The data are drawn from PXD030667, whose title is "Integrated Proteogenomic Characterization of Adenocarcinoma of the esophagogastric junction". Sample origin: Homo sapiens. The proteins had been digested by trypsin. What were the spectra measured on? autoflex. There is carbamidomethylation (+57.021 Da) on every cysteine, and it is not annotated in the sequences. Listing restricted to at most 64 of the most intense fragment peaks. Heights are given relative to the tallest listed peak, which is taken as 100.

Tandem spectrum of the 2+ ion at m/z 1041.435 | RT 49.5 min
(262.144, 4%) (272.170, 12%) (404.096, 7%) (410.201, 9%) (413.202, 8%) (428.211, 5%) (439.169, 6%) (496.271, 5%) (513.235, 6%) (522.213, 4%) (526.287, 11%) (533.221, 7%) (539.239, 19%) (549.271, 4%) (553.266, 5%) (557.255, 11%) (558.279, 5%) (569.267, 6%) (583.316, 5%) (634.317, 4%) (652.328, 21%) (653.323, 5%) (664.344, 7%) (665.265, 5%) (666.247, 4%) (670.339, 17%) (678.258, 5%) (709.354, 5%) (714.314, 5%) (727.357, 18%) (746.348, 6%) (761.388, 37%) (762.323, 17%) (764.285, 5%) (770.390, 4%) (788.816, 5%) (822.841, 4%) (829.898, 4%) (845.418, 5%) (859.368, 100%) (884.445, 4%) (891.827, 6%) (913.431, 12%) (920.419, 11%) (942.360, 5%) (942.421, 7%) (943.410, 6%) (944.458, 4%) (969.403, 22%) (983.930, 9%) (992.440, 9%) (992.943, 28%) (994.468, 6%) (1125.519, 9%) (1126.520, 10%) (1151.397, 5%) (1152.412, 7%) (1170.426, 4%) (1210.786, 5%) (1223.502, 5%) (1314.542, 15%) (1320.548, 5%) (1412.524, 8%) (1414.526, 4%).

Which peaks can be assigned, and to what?
y2 at 272.170; y3 at 439.169; y5 at 665.265; y6 at 762.323; y7 at 859.368; y10^2+ at 678.258; y11 at 1412.524; y16^2+ at 969.403; b5 at 428.211; b6 at 557.255; b7 at 670.339; b8 at 727.357; b9 at 913.431; b11 at 1223.502; b12 at 1320.548; y6-H3PO4 at 664.344; y7-H3PO4 at 761.388; y9-H2O at 1151.397; y9-NH3 at 1152.412; y11-H3PO4 at 1314.542; y12-H3PO4^2+ at 714.314; y16-H3PO4^2+ at 920.419; b5-H2O at 410.201; b6-H2O at 539.239; b7-H2O at 652.328; b8-H2O at 709.354; b11-H3PO4 at 1125.519; precursor-H3PO4^2+ at 992.440; internal PVSE at 413.202; internal PVSEI at 526.287; b11-H3PO4 M+1 at 1126.520

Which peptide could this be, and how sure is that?
1. GSPVSEIGWET(ph)PPPES(ph)PR (0.99)

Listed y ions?
y2, y3, y5, y6, y7, y10, y11 and y16.

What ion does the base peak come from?
m/z 859.368: y7, the last 7 residues (PPPESPR), charge 1+.

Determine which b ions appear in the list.
b5, b6, b7, b8, b9, b11 and b12.